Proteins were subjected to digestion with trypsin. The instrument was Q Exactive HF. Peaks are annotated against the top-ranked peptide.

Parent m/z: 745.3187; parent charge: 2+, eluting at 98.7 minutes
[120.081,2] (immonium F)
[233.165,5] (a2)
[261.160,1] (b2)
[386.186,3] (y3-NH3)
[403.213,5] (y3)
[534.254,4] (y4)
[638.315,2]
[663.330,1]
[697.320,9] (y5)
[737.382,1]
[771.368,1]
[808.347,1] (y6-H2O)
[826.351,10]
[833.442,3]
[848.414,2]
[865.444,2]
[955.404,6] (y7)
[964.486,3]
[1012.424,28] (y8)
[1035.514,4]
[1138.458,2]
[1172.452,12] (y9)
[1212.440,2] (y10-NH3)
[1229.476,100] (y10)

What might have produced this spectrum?
FIGC[Carbamidomethyl]GEEYMPMR
Certainty: 0.99

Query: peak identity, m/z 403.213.
m/z 403.213: y3, the last 3 residues (PMR), charge 1+.